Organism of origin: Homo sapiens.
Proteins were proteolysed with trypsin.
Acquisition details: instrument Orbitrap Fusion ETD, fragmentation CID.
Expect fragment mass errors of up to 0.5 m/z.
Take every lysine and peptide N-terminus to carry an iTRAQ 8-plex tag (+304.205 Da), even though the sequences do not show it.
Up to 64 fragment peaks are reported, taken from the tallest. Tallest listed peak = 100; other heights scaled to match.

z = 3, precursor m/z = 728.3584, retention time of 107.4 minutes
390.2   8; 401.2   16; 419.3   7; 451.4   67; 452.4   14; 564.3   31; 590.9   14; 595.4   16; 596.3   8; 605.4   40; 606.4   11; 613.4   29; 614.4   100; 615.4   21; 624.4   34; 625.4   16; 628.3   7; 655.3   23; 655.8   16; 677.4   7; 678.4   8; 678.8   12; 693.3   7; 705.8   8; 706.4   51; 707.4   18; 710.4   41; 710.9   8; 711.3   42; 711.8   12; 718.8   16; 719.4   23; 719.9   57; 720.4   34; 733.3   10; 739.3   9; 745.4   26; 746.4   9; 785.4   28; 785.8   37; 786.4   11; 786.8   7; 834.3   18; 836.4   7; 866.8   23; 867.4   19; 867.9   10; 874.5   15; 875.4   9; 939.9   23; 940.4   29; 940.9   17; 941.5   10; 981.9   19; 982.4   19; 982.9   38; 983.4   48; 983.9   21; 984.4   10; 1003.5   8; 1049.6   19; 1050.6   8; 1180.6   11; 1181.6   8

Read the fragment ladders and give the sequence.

For the precursor at m/z 728.3584 in charge state 3+, the neutral mass is 2182.053 Da.

Series: y; read from: C-terminus; start: water plus a proton (19.018):
y1 451.4: +432.4 = K(+304.21)
y2 614.4: +163.0 = Y
y3 745.4: +131.0 = M
y4 874.5: +129.1 = E
y5 1003.5: +129.0 = E
From the final y ion to the full peptide (MH+): 1179.6 = a gap, left open

b ladder from the N-terminus, baseline proton = 1.007:
b1 419.3: +418.3 = N with the terminal +304.21
b? 605.4: +186.1 = possibly W, or A + D, or E + G, or S + V
b? 706.4: +101.0 = T
b? 1049.6: +343.2 = a gap, left open
b? 1180.6: +131.0 = M

Reading, N- to C-terminus: N<gap 186.1>T<gap 343.2>MEEMYK (unresolved stretches are given as masses).

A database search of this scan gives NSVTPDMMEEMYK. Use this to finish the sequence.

- SV: calculated 186.100, observed 186.1
- PDM: calculated 343.120, observed 343.2
Whole peptide: calculated 2182.057 Da, measured 2182.053.

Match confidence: confident, 99%
Ions assigned:
419.3  b1
451.4  y1
452.4  y1 iso1
590.9  b8++
605.4  b3
606.4  b3 iso1
614.4  y2
615.4  y2 iso1
655.3  b9++
678.4  a4
706.4  b4
707.4  b4 iso1
710.9  b10-H2O++
719.9  b10++
739.3  y9++
745.4  y3
746.4  y3 iso1
785.4  b11++ or b5-H2O
866.8  b12++
874.5  y4
875.4  y4 iso1
1003.5  y5
1049.6  b7
1050.6  b7 iso1
1180.6  b8
1181.6  b8 iso1